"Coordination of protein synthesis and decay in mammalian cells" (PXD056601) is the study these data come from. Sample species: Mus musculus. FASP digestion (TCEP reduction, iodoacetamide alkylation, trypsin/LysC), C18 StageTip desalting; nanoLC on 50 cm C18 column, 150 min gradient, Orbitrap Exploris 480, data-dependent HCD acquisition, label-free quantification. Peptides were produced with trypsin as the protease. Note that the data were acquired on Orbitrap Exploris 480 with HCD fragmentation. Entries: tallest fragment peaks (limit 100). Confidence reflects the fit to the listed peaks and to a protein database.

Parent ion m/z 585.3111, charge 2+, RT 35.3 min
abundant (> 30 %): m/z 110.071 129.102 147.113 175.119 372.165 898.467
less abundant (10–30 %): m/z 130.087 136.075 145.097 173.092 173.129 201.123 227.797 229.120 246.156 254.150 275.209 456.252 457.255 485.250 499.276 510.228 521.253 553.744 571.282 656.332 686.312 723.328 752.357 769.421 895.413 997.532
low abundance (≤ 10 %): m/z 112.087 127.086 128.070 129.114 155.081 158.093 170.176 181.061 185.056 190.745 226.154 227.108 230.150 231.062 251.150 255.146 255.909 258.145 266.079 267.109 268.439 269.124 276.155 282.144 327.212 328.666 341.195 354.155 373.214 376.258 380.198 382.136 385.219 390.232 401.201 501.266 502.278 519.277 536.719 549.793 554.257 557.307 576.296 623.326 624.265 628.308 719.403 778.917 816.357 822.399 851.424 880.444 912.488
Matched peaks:
147.113 y1 +K
275.209 y2 +K
390.232 y3 +D
519.277 y4 +E
656.332 y5 +H
328.666 y5²⁺
769.421 y6 +L
385.219 y6²⁺
898.467 y7 +E
997.532 y8 +V
499.276 y8²⁺
549.793 y9²⁺ +T
173.092 b2 +AT
401.201 b4 +VE
895.413 b8
129.102 y1-H2O
130.087 y1-NH3
373.214 y3-NH3
501.266 y4-H2O
880.444 y7-H2O
155.081 b2-H2O
254.150 b3-H2O
145.097 a2
576.296 precursor-H2O²⁺
382.136 int HED
510.228 int HEDK
110.071 imm H
Call: ATVELHEDKK, 99%
Formula: C50H84N14O18; Calculated mass: 1168.6088 Da; Precursor error: -1.0 ppm; Bonds covered: 9 of 9; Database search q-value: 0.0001; Protein match: [Pyruvate dehydrogenase (acetyl-transferring)] kinase isozyme 3, mitochondrial (Pdk3, Q922H2); Species: Mus musculus; Order not fixed by the main ion series: none
Another precursor seems to contribute: RVAEDDEDDDVDTKK, charge 3, m/z 583.93; its peaks: b3 327.212, y3 376.258, b5 571.282, b6 686.312